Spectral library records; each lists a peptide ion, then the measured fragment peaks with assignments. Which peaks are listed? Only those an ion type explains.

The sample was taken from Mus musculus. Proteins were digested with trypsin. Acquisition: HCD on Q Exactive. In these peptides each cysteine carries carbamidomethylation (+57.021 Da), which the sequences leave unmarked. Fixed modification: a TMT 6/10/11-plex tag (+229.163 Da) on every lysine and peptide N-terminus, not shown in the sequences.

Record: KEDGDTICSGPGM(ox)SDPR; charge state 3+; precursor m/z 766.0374
112.09	2	immonium R-NH3
155.08	2	int(GP)
157.11	2	y1-H2O
158.09	4	y1-NH3
175.12	28	y1
230.17	5	whole tag
254.16	6	y2-H2O
255.15	7	y2-NH3
272.17	100	y2
358.74	2	b2^2+
416.25	15	b3^2+
502.28	24	b5^2+
504.18	2	int(PGM(ox)SD)
543.80	5	b6-H2O^2+
552.80	8	b6^2+
587.43	2	b1
600.34	1	b7-H2O^2+
609.34	4	b7^2+
689.36	2	b8^2+
723.87	1	b9-H2O^2+
752.38	1	b10-H2O^2+
761.38	2	b10^2+
831.50	6	b3
838.42	2	b12^2+
855.40	1	y9-CH4SO
1003.55	5	b5
1086.58	1	b6-H2O
1104.60	2	b6
1189.69	1	a7
1217.68	2	b7
Assignment confidence: 0.99

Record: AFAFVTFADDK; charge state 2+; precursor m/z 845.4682
120.08	13	immonium F
191.12	3	int(FA-CO)
219.11	3	int(FA)
230.17	100	whole tag
273.21	24	a1
301.21	47	b1
359.25	2	y1-NH3
376.28	67	y1
420.28	15	a2
448.28	42	b2
473.29	2	y2-H2O
491.30	25	y2
519.31	46	b3
606.33	6	y3
638.39	10	a4
666.38	34	b4
677.37	8	y4
737.46	2	a5
765.45	14	b5
824.44	6	y5
848.49	7	b6-H2O
866.50	6	b6
925.48	11	y6
995.55	2	b7-H2O
1024.56	5	y7
1171.62	3	y8
1242.65	1	y9
1314.66	2	b10
1315.66	2	b10 13C
Assignment confidence: 0.99

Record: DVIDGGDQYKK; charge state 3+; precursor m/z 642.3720
136.08	3	immonium Y
230.17	100	whole tag
345.20	48	b1
376.28	61	y1
416.27	11	a2
444.27	28	b2
504.32	13	y4-NH3^2+
512.83	30	y4^2+
557.35	10	b3
627.37	25	y7^2+
672.38	37	b4
733.53	5	y2
901.45	21	b7
Assignment confidence: 0.99